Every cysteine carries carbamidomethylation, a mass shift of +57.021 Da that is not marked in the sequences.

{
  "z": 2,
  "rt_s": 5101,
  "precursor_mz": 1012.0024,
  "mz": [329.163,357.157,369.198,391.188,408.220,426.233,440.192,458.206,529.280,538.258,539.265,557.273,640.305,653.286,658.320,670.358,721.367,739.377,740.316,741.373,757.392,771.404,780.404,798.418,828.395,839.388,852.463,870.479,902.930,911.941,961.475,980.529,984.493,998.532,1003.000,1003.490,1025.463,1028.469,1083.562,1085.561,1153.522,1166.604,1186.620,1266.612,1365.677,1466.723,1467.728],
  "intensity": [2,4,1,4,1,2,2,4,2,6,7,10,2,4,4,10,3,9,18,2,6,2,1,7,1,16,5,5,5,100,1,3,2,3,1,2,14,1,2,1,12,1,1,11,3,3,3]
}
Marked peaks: 391.188 y3 | 538.258 y4 | 653.286 y5 | 740.316 y6 | 839.388 y7 | 1025.463 y8 | 1153.522 y9 | 1266.612 y10 | 1365.677 y11 | 1466.723 y12 | 911.941 y16^2 | 961.475 y17^2 | 426.233 b5 | 557.273 b6 | 658.320 b7 | 757.392 b8 | 870.479 b9 | 998.532 b10 | 902.930 y16-H2O^2 | 408.220 b5-H2O | 539.265 b6-H2O | 640.305 b7-H2O | 739.377 b8-H2O | 852.463 b9-H2O | 980.529 b10-H2O | 1166.604 b11-H2O | 1467.728 b14-H2O | 529.280 a6 | 1003.000 prec-H2O^2 | 1003.490 prec-NH3^2 | 357.157 internal PAGM | 458.206 internal PAGMT
Best candidate: TVPAGMTVIQWVSDFSER (0.99)
PTMs: none
Elemental formula: C90H139N23O28S
Mass error: +1.1 ppm
Share of listed intensity explained: 87%
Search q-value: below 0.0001
Protein match: Cytoplasmic dynein 1 heavy chain 1 (DYNC1H1, Q14204)
Residues: 4468-4485
Residues the ladder does not order: P3-G5, S16-R18

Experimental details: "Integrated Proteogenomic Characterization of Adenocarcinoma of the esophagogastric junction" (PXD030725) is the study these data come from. Organism of origin: Homo sapiens. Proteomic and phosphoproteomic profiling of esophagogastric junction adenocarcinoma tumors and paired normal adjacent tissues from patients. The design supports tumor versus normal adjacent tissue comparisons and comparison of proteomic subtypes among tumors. Sample details: material: esophagogastric junction tissue. Proteins were digested with trypsin. Instrument used: autoflex.